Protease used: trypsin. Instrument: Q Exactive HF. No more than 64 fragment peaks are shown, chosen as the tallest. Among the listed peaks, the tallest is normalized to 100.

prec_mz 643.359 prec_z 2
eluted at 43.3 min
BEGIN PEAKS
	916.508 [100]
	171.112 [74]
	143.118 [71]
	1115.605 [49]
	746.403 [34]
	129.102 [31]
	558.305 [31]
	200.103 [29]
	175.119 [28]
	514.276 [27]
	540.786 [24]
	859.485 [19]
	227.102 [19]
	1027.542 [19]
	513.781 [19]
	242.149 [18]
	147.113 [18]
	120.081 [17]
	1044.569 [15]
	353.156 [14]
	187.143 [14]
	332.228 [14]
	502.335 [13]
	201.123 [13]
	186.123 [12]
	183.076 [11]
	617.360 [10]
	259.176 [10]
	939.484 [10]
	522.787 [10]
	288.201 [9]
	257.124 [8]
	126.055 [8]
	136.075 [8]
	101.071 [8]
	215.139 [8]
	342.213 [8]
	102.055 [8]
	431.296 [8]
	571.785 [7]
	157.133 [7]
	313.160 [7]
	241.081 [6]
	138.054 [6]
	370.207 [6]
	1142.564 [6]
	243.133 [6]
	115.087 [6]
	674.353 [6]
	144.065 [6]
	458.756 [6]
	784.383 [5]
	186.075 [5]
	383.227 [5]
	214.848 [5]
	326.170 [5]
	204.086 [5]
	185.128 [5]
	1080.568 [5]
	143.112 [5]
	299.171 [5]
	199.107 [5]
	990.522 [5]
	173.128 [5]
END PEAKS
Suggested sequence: AVAQGIEDAVGKK (very high, 99%)
Monoisotopic mass: 1284.7038 Da
Peak labels: 101.071 is immonium Q | 102.055 is immonium E | 129.102 is y(1)-H2O+ | 143.118 is a(2)+ | 147.113 is y(1)+ | 171.112 is b(2)+ | 186.123 is internal GK | 200.103 is internal AQ | 215.139 is internal IE-CO | 242.149 is b(3)+ | 243.133 is internal IE | 257.124 is internal AQG | 299.171 is internal VAQ | 332.228 is y(3)+ | 342.213 is a(4)+ | 370.207 is b(4)+ | 431.296 is y(4)+ | 458.756 is y(9)++ | 502.335 is y(5)+ | 513.781 is y(10)-H2O++ | 514.276 is y(10)-NH3++ | 522.787 is y(10)++ | 558.305 is y(11)++ | 617.360 is y(6)+ | 746.403 is y(7)+ | 784.383 is b(8)+ | 859.485 is y(8)+ | 916.508 is y(9)+ | 1027.542 is y(10)-NH3+ | 1044.569 is y(10)+ | 1115.605 is y(11)+